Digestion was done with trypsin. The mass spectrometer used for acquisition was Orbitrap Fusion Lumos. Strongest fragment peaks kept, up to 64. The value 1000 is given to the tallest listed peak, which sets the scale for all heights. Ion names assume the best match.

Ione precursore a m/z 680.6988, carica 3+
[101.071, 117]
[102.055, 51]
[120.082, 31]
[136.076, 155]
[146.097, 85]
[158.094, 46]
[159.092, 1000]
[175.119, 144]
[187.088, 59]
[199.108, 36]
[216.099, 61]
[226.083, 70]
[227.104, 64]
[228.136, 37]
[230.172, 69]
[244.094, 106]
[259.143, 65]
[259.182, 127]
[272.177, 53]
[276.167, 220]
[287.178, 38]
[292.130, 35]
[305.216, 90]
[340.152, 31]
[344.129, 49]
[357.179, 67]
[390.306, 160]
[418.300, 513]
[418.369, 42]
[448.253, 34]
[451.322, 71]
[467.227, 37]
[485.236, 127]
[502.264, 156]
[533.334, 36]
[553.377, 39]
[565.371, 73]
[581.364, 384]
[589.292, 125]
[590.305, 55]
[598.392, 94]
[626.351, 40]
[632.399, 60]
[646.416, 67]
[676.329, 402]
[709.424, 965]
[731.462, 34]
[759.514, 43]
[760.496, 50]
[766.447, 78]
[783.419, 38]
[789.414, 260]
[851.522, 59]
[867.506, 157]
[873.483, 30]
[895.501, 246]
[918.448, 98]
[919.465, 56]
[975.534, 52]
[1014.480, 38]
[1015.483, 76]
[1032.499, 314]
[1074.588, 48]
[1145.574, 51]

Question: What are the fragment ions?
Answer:
mz,ion
175.119,y1 +R
276.167,y2 +T
502.264,y4 +PE
589.292,y5 +S
676.329,y6 +S
789.414,y7 +L
918.448,y8 +E
1032.499,y9 +N
1145.574,y10 +I
418.300,b1 +[TMTpro]-I
581.364,b2 +Y
709.424,b3 +Q
895.501,b4 +W
158.094,y1-NH3
259.143,y2-NH3
485.236,y4-NH3
1014.480,y9-H2O
1015.483,y9-NH3
390.306,a1
867.506,a4
199.108,PE-CO internal
216.099,NE-CO internal
226.083,NE-H2O internal
227.104,PE internal
228.136,IN internal
244.094,NE internal
292.130,YQ internal
357.179,INE internal
101.071,Imm-Q
102.055,Imm-E
136.076,Imm-Y
159.092,Imm-W
305.216,intact tag

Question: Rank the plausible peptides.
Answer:
  [TMTpro]-IYQWINELSSPETR: 99%